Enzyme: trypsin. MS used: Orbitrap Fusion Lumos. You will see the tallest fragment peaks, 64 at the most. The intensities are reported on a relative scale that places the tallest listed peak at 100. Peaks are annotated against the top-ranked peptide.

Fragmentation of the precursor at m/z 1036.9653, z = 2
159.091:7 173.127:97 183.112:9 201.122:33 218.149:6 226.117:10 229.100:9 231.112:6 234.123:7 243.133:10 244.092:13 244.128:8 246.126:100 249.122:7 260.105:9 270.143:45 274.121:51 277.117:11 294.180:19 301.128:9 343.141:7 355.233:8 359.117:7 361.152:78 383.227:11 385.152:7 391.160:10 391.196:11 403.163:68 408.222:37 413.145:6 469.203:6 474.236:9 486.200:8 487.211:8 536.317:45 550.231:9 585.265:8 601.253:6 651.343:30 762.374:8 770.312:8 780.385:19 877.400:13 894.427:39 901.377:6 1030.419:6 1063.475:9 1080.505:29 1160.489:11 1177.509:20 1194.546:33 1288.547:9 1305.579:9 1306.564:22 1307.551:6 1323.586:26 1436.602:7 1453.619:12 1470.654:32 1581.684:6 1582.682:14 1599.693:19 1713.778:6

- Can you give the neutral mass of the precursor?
  The calculation (m/z − 1.00728) × 2 returns 2071.916 Da.

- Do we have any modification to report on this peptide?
  Yes, this peptide carries carbamidomethylation on C3.

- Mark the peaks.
  294.18 (y2); 408.22 (y3); 536.32 (y4); 651.34 (y5); 780.39 (y6); 894.43 (y7); 1080.51 (y8); 1194.55 (y9); 1323.59 (y10); 1470.65 (y11); 1599.69 (y12); 201.12 (b2); 361.15 (b3); 474.24 (b4); 391.20 (y3-17); 762.37 (y6-18); 877.40 (y7-17); 1063.48 (y8-17); 1305.58 (y10-18); 1306.56 (y10-17); 1453.62 (y11-17); 1581.68 (y12-18); 1582.68 (y12-17); 183.11 (b2-18); 343.14 (b3-18); 585.27 (b5-18); 173.13 (a2); 243.13 (int. LE); 244.09 (int. EN); 244.13 (int. DK); 246.13 (int. C(cam)L-28); 249.12 (int. EF-28); 260.11 (int. VC(cam)); 274.12 (int. C(cam)L); 277.12 (int. EF); 301.13 (int. NW); 359.12 (int. NED); 385.15 (int. C(cam)LE-18); 391.16 (int. FEN); 403.16 (int. C(cam)LE); 487.21 (int. NEDK); 550.23 (int. C(cam)LEF); 159.09 (Imm-W)

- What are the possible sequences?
  TVC(cam)LEFENWNEDKNFK
Probability correct: 99%
Competing matches: none

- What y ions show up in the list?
  y2, y3, y4, y5, y6, y7, y8, y9, y10, y11 and y12.

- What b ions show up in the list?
  b2, b3 and b4.

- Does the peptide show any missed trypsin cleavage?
  The chain stayed uncut after K13, which makes 1.